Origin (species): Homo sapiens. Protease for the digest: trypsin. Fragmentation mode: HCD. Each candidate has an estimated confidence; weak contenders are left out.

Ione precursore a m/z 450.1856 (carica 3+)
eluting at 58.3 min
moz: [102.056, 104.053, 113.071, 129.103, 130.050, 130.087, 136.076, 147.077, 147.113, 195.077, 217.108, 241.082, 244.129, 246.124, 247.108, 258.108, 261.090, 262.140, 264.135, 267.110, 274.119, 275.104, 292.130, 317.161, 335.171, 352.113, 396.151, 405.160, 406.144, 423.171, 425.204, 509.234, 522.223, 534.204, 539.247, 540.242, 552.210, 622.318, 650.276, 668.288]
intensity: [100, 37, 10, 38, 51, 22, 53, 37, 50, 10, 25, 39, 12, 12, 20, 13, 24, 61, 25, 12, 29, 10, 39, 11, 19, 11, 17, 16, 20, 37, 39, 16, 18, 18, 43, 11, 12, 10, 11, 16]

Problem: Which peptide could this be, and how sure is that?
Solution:
  QYMEEENYDK, 0.99

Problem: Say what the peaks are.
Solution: 102.056: immonium E | 104.053: immonium M | 129.103: y1-H2O | 130.087: y1-NH3 | 136.076: immonium Y | 147.113: y1 | 244.129: y2-H2O | 261.090: int ME | 262.140: y2 | 264.135: a2 | 274.119: b2-H2O | 275.104: b2-NH3 | 292.130: b2 | 405.160: b3-H2O | 406.144: b3-NH3 | 423.171: b3 | 425.204: y3 | 522.223: y4-NH3 | 534.204: b4-H2O | 539.247: y4 | 552.210: b4 | 650.276: y5-H2O | 668.288: y5

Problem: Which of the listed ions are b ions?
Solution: b2, b3 and b4.